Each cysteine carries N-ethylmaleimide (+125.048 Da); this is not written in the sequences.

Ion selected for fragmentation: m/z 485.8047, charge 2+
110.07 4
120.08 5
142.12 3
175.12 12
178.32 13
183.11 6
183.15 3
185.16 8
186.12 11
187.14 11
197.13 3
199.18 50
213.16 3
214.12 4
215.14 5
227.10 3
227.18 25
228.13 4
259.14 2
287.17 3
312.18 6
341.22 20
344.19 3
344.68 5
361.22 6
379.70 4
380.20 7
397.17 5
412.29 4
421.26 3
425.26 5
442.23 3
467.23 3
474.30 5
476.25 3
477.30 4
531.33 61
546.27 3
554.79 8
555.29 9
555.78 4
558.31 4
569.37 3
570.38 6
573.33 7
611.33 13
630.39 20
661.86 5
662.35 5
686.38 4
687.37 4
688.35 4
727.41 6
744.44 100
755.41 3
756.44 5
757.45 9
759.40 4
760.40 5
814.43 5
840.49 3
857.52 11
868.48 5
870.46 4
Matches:
- LLNVGLSVR: 0.99
Mods: none
Precursor mass error: -2.3 ppm
Cleavages seen: 7 of 8
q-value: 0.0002
Neutral mass: 969.595 Da
Peak assignments: {"y1": 175.12, "internal NV-CO": 186.12, "a2": 199.18, "internal NV": 214.12, "b2": 227.18, "internal LN": 228.13, "b3": 341.22, "y3": 361.22, "y4": 474.30, "parent-NH3(2+)": 477.30, "y5": 531.33, "y6": 630.39, "y7-NH3": 727.41, "y7": 744.44, "y8-NH3": 840.49, "y8": 857.52}

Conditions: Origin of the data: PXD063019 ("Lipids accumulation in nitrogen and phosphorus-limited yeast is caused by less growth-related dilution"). Species listed for the study: Yarrowia lipolytica and Rhodotorula toruloides. Sample details: strain: IFO0880; material: cells; method: label-free data-dependent acquisition, Orbitrap Fusion Lumos. Digestion was done with trypsin. Fragmentation was carried out by HCD.